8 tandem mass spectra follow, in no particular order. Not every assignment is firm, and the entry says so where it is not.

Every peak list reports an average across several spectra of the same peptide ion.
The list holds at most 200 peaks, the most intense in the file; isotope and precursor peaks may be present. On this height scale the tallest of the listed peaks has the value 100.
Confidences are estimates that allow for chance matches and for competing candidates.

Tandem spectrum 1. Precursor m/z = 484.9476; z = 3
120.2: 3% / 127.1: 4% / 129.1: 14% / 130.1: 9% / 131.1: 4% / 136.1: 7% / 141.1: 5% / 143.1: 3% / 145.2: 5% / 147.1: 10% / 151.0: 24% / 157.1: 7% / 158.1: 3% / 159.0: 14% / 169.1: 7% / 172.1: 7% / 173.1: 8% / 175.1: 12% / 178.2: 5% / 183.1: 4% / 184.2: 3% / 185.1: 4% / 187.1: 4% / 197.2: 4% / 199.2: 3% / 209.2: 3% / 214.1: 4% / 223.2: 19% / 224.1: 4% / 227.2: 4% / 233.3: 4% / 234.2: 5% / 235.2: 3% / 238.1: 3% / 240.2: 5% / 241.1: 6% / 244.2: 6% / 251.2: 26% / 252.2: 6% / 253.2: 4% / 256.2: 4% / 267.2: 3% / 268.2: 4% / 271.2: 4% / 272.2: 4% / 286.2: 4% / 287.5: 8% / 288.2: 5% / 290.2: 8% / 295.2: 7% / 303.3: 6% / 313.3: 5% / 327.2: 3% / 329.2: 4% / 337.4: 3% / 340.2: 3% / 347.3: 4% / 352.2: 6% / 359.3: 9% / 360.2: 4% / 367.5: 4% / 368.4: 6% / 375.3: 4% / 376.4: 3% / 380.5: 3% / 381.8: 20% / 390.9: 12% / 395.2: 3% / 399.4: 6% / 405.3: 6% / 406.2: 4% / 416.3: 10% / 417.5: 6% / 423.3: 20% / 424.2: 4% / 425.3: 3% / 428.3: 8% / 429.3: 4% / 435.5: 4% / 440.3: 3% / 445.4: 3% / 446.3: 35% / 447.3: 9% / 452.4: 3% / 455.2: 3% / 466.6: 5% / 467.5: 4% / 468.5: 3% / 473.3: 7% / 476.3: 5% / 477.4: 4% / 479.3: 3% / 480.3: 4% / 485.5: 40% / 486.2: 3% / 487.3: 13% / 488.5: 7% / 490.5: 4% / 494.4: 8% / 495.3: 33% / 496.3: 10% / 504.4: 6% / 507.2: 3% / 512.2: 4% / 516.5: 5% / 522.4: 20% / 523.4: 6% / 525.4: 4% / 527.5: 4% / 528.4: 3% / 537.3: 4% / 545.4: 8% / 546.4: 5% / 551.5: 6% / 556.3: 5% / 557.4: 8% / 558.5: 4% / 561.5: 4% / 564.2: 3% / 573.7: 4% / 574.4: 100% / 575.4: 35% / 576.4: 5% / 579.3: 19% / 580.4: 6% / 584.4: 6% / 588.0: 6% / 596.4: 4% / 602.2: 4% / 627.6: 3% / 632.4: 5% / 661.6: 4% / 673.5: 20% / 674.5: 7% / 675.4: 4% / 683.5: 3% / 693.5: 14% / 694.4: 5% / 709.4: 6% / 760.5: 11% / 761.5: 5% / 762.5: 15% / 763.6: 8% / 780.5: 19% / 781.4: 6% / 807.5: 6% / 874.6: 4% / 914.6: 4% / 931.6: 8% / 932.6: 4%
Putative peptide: HLTAVGNSVSALRK (prob. 0.99)
Annotation: 147.1 is y(1), 303.3 is y(2), 416.3 is y(3), 487.3 is y(4), 574.4 is y(5), 673.5 is y(6), 760.5 is y(7), 874.6 is y(8), 931.6 is y(9), 251.2 is b(2), 352.2 is b(3), 423.3 is b(4), 522.4 is b(5), 579.3 is b(6), 693.5 is b(7), 780.5 is b(8), 390.9 is b(8)++, 129.1 is y(1)-H2O, 557.4 is y(5)-NH3, 381.8 is b(8)-H2O++, 223.2 is a(2), 424.2 is b(4) isotope, 523.4 is b(5) isotope, 558.5 is y(5)-NH3 isotope, 575.4 is y(5) isotope, 580.4 is b(6) isotope, 674.5 is y(6) isotope, 694.4 is b(7) isotope, 761.5 is y(7) isotope, 781.4 is b(8) isotope, 932.6 is y(9) isotope

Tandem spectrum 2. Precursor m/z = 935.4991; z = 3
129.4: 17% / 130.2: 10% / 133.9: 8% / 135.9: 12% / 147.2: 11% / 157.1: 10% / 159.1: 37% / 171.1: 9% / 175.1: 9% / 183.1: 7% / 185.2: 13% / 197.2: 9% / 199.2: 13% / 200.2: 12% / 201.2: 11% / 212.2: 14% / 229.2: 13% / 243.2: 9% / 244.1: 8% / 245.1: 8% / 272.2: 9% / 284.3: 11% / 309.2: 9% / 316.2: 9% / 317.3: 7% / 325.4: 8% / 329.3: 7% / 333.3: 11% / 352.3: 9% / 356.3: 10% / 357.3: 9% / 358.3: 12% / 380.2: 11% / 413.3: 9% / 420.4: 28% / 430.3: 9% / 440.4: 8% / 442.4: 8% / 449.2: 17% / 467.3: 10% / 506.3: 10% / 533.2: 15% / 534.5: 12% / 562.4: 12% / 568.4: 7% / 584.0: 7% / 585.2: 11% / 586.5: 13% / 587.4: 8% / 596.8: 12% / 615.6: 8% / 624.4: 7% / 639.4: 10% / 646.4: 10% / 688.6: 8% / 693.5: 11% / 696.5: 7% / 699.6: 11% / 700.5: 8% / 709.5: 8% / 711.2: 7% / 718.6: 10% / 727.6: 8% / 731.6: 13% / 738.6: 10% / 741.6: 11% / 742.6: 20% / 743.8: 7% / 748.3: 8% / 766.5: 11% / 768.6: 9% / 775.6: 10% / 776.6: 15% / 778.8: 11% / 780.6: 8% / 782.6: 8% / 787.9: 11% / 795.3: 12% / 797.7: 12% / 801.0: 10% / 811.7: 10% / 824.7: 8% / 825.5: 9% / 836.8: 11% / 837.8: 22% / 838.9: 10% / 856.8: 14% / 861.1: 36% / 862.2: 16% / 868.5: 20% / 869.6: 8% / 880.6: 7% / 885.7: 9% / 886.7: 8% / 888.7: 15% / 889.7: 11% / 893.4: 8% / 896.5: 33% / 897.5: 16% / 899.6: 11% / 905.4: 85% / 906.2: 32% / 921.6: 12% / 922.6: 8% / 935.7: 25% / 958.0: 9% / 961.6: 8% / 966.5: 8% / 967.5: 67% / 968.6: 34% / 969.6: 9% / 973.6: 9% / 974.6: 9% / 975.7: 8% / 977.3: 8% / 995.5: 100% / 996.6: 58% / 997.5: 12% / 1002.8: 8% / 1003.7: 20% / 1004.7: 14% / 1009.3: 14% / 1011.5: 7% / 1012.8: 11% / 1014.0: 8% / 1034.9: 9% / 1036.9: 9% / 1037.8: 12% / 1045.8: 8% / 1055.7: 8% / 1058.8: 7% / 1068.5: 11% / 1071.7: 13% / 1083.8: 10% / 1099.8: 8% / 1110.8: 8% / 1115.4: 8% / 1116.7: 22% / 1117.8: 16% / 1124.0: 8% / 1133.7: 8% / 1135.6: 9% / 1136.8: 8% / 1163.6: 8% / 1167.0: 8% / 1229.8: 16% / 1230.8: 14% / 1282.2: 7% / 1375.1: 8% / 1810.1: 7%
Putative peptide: GRPAAGEEGAVPPN(+0.98)ASLLIDLELISWK (prob. 0.99)
Annotation: 147.2 is y(1), 333.3 is y(2), 420.4 is y(3), 646.4 is y(5), 775.6 is y(6), 888.7 is y(7), 1003.7 is y(8), 1116.7 is y(9), 1229.8 is y(10), 615.6 is y(10)++, 1810.1 is y(16), 905.4 is y(16)++, 1083.8 is y(20)++, 639.4 is b(7), 768.6 is b(8), 825.5 is b(9), 413.3 is b(9)++, 896.5 is b(10), 995.5 is b(11), 688.6 is b(15)++, 1099.8 is y(9)-NH3, 197.2 is b(2)-NH3, 586.5 is b(13)-H2O++, 868.5 is a(10), 967.5 is a(11), 159.1 is imm(W), 889.7 is y(7) isotope, 897.5 is b(10) isotope, 996.6 is b(11) isotope, 1004.7 is y(8) isotope, 1117.8 is y(9) isotope, 1230.8 is y(10) isotope

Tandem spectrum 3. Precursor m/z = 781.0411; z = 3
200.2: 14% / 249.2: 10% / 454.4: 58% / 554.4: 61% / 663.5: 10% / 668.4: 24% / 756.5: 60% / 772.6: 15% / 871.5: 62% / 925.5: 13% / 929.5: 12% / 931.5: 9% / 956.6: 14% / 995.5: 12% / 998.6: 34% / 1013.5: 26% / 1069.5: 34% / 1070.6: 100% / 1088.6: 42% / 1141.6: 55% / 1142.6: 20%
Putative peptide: IPLAGTDTC(+57.02)SALAGAADSN(+0.98)GGGVHK (prob. 0.90)
Annotation: 249.2 is y(5)++, 554.4 is y(6), 756.5 is y(8), 871.5 is y(9), 1013.5 is y(11), 1070.6 is y(12), 1141.6 is y(13), 663.5 is y(15)++, 668.4 is b(7), 929.5 is b(9), 925.5 is y(10)-NH3, 995.5 is y(11)-H2O, 998.6 is b(10)-H2O, 1069.5 is b(11)-H2O, 1142.6 is y(13) isotope

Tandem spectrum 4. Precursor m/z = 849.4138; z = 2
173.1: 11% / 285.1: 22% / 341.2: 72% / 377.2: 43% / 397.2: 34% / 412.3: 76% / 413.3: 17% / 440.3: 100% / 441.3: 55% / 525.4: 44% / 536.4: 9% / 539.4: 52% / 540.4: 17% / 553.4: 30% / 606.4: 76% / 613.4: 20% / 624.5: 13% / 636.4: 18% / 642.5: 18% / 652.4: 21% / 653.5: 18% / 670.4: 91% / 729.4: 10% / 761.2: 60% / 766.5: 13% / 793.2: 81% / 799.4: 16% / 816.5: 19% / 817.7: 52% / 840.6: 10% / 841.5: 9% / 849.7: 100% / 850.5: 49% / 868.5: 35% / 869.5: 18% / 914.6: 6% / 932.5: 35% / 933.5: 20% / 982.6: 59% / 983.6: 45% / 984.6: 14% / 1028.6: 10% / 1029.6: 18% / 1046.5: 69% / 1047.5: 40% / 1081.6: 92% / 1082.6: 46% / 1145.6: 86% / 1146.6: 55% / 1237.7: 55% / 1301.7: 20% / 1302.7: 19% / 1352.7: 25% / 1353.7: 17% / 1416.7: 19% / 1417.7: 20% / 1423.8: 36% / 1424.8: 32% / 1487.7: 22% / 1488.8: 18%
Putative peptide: IPADGVVNYVGGDM(+15.99)FK (prob. 0.99)
Annotation: 613.4 is y(5), 670.4 is y(6), 932.5 is y(8), 1046.5 is y(9), 1145.6 is y(10), 1301.7 is y(12), 1416.7 is y(13), 1487.7 is y(14), 793.2 is y(15)++, 397.2 is b(4), 553.4 is b(6), 652.4 is b(7), 766.5 is b(8), 1028.6 is b(10), 914.6 is y(8)-H2O, 1029.6 is y(9)-NH3, 642.5 is y(12)-H2O++, 536.4 is b(6)-NH3, 525.4 is a(6), 624.5 is a(7), 840.6 is parent-H2O++, 933.5 is y(8) isotope, 1047.5 is y(9) isotope, 1146.6 is y(10) isotope, 1302.7 is y(12) isotope, 1417.7 is y(13) isotope, 1488.8 is y(14) isotope

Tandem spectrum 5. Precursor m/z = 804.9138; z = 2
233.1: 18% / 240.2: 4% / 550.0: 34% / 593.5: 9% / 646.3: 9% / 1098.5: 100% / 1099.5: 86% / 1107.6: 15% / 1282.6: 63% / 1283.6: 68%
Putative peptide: IVNPSPYMAYVQAR (prob. 0.60)
Annotation: 1098.5 is y(9), 550.0 is y(9)++, 593.5 is y(10)++, 1282.6 is y(11), 1099.5 is y(9) isotope

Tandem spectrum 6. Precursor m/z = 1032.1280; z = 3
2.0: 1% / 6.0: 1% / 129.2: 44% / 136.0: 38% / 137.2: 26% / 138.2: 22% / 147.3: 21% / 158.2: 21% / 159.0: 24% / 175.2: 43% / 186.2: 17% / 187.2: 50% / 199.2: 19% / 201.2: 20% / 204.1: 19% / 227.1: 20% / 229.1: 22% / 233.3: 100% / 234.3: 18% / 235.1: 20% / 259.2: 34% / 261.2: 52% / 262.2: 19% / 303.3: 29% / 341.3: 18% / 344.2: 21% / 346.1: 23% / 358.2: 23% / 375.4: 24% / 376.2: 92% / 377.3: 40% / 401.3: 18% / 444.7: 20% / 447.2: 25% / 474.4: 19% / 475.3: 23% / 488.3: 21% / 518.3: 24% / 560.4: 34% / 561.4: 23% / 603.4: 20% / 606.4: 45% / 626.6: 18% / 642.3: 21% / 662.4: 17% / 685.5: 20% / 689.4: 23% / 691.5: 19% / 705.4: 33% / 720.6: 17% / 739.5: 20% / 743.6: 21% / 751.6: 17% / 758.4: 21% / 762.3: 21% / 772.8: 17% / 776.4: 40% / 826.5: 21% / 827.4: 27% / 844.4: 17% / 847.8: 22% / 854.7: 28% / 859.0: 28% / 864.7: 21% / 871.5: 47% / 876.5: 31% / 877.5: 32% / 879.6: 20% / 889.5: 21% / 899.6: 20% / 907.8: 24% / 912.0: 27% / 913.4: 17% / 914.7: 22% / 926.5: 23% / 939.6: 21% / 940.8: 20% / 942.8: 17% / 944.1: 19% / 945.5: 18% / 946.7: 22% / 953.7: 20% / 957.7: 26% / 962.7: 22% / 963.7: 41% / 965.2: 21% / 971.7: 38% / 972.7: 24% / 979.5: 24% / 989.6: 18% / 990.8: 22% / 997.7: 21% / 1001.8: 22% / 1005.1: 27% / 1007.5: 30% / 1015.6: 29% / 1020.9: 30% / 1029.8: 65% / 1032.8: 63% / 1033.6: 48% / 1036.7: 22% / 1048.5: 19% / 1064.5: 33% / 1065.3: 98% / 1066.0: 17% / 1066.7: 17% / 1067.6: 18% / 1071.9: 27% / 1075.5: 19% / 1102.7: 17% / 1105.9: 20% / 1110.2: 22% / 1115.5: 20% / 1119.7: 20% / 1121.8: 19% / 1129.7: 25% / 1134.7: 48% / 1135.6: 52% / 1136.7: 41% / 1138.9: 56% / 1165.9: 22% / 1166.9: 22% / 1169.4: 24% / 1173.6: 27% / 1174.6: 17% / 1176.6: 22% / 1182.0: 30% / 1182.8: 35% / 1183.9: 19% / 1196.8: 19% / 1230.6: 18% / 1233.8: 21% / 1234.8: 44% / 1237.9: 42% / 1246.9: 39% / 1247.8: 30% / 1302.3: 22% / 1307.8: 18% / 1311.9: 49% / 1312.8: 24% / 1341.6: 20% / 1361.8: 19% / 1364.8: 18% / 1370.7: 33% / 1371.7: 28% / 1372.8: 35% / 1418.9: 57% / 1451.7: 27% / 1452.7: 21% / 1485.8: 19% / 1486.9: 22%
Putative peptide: FIDVEESFADDVNQDHVEENAMGQSIR (prob. 0.99)
Annotation: 175.2 is y(1), 375.4 is y(3), 560.4 is y(5), 691.5 is y(6), 762.3 is y(7), 876.5 is y(8), 1134.7 is y(10), 1233.8 is y(11), 1370.7 is y(12), 1485.8 is y(13), 743.6 is y(13)++, 864.7 is y(15)++, 971.7 is y(17)++, 1064.5 is y(19)++, 261.2 is b(2), 376.2 is b(3), 475.3 is b(4), 1110.2 is b(19)++, 158.2 is y(1)-NH3, 1135.6 is b(10)-H2O, 233.3 is a(2), 1136.7 is b(10)-H2O isotope, 1371.7 is y(12) isotope

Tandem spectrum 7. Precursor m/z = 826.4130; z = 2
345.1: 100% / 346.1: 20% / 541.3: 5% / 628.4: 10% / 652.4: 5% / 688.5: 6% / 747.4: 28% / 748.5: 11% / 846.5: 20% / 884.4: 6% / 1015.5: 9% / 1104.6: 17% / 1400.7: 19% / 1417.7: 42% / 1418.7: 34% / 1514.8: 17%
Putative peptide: HPQWQEVAEVVSSR (prob. 0.90)
Annotation: 747.4 is y(7), 846.5 is y(8), 1417.7 is y(12), 1514.8 is y(13), 652.4 is b(11)++, 1400.7 is y(12)-NH3, 345.1 is b(3)-H2O, 748.5 is y(7) isotope, 1418.7 is y(12) isotope

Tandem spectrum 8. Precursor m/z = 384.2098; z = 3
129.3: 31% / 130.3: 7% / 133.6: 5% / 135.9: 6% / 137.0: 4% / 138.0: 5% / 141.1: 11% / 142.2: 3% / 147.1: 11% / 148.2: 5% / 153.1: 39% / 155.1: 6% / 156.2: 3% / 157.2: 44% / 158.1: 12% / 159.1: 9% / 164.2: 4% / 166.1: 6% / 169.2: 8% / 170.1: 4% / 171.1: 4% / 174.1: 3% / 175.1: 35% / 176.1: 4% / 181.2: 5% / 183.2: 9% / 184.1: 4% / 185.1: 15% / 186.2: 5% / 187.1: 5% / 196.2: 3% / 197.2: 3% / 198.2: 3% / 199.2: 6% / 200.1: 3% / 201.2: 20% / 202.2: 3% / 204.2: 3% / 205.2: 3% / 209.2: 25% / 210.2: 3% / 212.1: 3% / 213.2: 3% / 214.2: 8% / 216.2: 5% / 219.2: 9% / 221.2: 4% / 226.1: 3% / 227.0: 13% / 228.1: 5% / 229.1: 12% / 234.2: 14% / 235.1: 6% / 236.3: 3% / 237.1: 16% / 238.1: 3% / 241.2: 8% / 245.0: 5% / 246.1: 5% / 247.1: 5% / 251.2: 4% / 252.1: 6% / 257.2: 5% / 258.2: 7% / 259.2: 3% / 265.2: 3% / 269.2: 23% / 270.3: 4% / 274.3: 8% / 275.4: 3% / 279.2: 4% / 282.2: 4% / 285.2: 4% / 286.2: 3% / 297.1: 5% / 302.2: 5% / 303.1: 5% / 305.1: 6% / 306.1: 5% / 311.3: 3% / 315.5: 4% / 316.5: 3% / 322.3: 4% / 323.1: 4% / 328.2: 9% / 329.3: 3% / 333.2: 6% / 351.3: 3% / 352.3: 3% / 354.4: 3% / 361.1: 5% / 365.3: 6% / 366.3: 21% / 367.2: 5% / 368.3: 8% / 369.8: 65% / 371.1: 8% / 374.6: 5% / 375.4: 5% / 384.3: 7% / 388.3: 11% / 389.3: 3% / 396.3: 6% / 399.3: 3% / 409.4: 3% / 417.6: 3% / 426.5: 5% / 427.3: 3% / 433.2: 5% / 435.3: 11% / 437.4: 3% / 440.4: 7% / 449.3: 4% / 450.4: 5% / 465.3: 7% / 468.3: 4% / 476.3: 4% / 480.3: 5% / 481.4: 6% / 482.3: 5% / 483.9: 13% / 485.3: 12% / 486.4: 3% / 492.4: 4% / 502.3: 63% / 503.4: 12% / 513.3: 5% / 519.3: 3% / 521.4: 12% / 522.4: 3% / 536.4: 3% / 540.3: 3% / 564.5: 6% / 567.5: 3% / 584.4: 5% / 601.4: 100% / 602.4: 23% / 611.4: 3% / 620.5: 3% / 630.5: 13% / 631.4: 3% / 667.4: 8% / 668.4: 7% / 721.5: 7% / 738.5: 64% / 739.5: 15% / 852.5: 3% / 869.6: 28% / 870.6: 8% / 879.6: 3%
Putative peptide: IAPMHVNNVR (prob. 0.99)
Annotation: 175.1 is y(1), 274.3 is y(2), 388.3 is y(3), 502.3 is y(4), 601.4 is y(5), 738.5 is y(6), 369.8 is y(6)++, 869.6 is y(7), 435.3 is y(7)++, 483.9 is y(8)++, 185.1 is b(2), 282.2 is b(3), 485.3 is y(4)-NH3, 157.2 is a(2) or y(1)-H2O, 389.3 is y(3) isotope, 486.4 is y(4)-NH3 isotope, 503.4 is y(4) isotope, 602.4 is y(5) isotope, 739.5 is y(6) isotope, 870.6 is y(7) isotope

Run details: The specimen is from Zea mays. Peptide fragmentation: HCD. MS2 resolution: low (0.5 m/z tolerance).